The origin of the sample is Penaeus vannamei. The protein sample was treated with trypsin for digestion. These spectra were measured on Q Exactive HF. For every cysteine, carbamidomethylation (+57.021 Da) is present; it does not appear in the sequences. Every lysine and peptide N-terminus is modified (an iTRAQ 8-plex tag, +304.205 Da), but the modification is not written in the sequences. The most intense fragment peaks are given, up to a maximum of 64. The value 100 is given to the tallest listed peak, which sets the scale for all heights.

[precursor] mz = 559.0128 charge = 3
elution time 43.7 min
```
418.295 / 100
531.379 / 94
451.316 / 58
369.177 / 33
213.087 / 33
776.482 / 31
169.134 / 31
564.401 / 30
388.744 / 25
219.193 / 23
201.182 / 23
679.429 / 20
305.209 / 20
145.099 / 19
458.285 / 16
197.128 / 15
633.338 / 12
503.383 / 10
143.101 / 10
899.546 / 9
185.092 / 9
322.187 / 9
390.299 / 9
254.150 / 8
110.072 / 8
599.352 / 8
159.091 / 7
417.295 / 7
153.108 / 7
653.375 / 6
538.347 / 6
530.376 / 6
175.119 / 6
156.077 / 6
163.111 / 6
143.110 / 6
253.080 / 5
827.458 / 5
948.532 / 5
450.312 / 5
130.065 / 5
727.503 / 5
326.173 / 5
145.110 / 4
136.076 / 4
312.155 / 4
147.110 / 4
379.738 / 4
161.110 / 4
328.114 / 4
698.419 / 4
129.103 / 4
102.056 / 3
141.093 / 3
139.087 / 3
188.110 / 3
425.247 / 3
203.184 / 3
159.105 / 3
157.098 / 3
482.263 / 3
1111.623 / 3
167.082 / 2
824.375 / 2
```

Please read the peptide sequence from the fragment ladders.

Converting the precursor at m/z 559.0128 (3+) to neutral mass gives 1674.017 Da.

y series read C-terminus first; origin at water plus a proton (19.018):
y1 451.316: +432.298 = K(+304.21)
y2 564.401: +113.085 = L/I
y3 679.429: +115.028 = D
y4 776.482: +97.053 = P
y6 948.532: +172.050 = tentatively D + G, order unknown
Between the last y ion and the whole peptide (MH+): 726.49 = a stretch that the mass alone does not identify

b series read N-terminus first; origin at a proton (1.007):
b1 418.295: +417.288 = L/I with the terminal +304.21
b2 531.379: +113.084 = L/I
b4 727.503: +196.124 = tentatively P + V, order unknown
b6 899.546: +172.043 = tentatively D + G, order unknown
b8 1111.623: +212.077 = tentatively D + P, order unknown
From the last b ion to the whole peptide (MH+, less water): 545.39 = tentatively K(+304.21) + L/I, order unknown

Result: LL(196.124 Da)(172.043 Da)PDLK, incomplete where a mass is shown. Read L as L or I.

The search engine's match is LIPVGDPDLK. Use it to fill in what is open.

196.124 = PV (calculated 196.121)
172.043 = GD (calculated 172.048)
Calculated mass 1674.018 Da; observed 1674.017 Da.

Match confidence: 99%
Marked peaks:
m/z 129.10: int. VG-CO
m/z 157.10: int. VG
m/z 169.13: int. PV-CO
m/z 185.09: int. DP-CO
m/z 197.13: int. PV
m/z 213.09: int. DP
m/z 254.15: int. PVG
m/z 326.17: int. PDL
m/z 328.11: int. DPD
m/z 369.18: int. PVGD
m/z 379.74: y(4)-H2O++
m/z 388.74: y(4)++
m/z 390.30: a(1)+
m/z 418.30: b(1)+
m/z 451.32: y(1)+
m/z 503.38: a(2)+
m/z 531.38: b(2)+
m/z 564.40: y(2)+
m/z 679.43: y(3)+
m/z 727.50: b(4)+
m/z 776.48: y(4)+
m/z 899.55: b(6)+
m/z 948.53: y(6)+
m/z 1111.62: b(8)+